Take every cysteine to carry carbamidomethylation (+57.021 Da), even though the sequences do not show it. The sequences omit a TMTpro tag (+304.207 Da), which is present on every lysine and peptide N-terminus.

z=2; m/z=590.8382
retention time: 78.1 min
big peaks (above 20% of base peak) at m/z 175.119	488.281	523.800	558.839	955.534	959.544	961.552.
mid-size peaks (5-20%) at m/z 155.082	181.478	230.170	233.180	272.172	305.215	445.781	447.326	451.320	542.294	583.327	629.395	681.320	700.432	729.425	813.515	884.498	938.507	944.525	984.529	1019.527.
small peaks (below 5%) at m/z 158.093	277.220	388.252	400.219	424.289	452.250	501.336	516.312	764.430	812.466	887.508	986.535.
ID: M[+15.9949]LQAIER
ID confidence: moderate, 65%
Other candidates: M[+15.9949]LQALER [very low, 30%]
Leucine and isoleucine cannot be told apart here.
Measured neutral mass: 1179.662 Da
Peaks accounted for (best match): {"158.093": "y(1)-NH3+", "175.119": "y(1)+", "305.215": "whole tag", "400.219": "y(3)-NH3+", "452.250": "b(1)+", "488.281": "y(4)+", "501.336": "b(2)-CH4SO+", "558.839": "p-CH4SO++", "629.395": "b(3)-CH4SO+", "700.432": "b(4)-CH4SO+", "729.425": "y(6)+", "764.430": "b(4)+", "813.515": "b(5)-CH4SO+"}

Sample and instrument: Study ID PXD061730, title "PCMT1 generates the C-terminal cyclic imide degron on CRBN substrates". Organisms in this study: Homo sapiens and Mus musculus. Sample conditions: run type: fraction series; material: hippocampus; tmt channels: wild type and Crbn knockout mice (4 each); fraction: 14. Digestion was done with trypsin. Spectra from Orbitrap Eclipse, fragmentation method HCD.